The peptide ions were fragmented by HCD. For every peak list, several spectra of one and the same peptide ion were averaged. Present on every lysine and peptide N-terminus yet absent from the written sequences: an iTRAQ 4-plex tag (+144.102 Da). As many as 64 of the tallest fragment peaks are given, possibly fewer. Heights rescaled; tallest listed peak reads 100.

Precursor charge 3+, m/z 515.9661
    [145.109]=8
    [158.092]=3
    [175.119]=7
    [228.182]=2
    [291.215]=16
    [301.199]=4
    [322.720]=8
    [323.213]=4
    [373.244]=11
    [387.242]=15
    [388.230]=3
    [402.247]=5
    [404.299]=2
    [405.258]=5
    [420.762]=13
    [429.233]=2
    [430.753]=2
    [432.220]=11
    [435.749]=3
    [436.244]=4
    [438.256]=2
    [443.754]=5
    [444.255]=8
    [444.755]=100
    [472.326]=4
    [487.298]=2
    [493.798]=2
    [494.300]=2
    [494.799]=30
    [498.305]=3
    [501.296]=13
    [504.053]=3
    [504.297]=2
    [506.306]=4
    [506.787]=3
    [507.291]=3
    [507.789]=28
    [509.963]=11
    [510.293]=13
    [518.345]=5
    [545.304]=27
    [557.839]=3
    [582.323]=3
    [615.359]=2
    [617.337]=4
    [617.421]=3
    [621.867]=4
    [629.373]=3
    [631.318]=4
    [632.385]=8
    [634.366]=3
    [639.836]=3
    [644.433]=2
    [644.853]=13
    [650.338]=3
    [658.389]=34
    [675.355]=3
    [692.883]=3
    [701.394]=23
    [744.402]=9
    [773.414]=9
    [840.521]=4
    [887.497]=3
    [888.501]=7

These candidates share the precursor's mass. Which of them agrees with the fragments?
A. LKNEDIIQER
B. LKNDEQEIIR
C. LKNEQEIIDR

It's A: LKNEDIIQER.

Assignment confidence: firm, 99%
Peaks accounted for:
- 145.109: whole tag
- 158.092: y1-NH3
- 175.119: y1
- 322.720: b3²⁺
- 387.242: b4²⁺
- 432.220: y3
- 435.749: b5-H2O²⁺
- 436.244: b5-NH3²⁺
- 444.755: b5²⁺
- 501.296: b6²⁺
- 509.963: prec-H2O³⁺
- 510.293: prec-NH3³⁺
- 545.304: y4
- 557.839: b7²⁺
- 621.867: b8²⁺
- 631.318: internal KNED
- 644.433: b3
- 644.853: y9²⁺
- 658.389: y5
- 773.414: y6
- 888.501: b5